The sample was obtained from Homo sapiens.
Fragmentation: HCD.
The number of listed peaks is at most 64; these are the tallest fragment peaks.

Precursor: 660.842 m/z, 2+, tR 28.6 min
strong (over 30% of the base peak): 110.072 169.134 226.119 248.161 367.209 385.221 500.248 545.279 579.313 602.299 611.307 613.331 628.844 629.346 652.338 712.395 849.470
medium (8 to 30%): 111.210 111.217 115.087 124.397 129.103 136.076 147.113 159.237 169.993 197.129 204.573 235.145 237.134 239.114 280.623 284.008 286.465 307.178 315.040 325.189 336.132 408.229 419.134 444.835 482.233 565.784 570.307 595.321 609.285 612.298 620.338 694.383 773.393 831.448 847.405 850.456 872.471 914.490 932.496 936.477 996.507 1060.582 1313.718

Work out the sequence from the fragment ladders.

At charge 2+, a precursor m/z of 660.842 gives a neutral mass of 1319.669 Da.

The y series is read from the C-terminus and starts from water plus a proton (19.018):
y1 147.113: +128.095 = K
y2 248.161: +101.048 = T
y3 385.221: +137.060 = H
y4 500.248: +115.027 = D
y5 613.331: +113.083 = L/I
y6 712.395: +99.064 = V
y7 849.470: +137.075 = H
y8 996.507: +147.037 = M(+15.99)
Between the last y ion and the whole peptide (MH+): 324.17 = an unread stretch

b ions read from the N-terminal end; the starting point is a proton (1.007):
b2 197.129: +196.122 = a gap, perhaps P + V
b3 325.189: +128.060 = Q
b5 609.285: +284.096 = a gap, perhaps H + M(+15.99)

These steps get as far as <196.122>QM(+15.99)HVLDHTK, leaving the gaps open. Leu and Ile weigh the same, so both are written L.

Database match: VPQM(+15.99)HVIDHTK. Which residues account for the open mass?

196.122 = VP (calculated 196.121)
Total: 1319.666 Da calculated, 1319.669 Da from the precursor.

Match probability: 99%
Ion assignments:
147.113 y1
248.161 y2
385.221 y3
500.248 y4
613.331 y5
712.395 y6
849.470 y7
996.507 y8
611.307 y10++
197.129 b2
325.189 b3
609.285 b5
129.103 y1-H2O
367.209 y3-H2O
482.233 y4-H2O
595.321 y5-H2O
694.383 y6-H2O
831.448 y7-H2O
932.496 y8-CH4SO
602.299 y10-H2O++
307.178 b3-H2O
872.471 b8-CH4SO
169.134 a2
628.844 precursor-CH4SO++
226.119 internal PQ
237.134 internal HV
239.114 internal HT
110.072 imm H
629.346 precursor-CH4SO++ 13C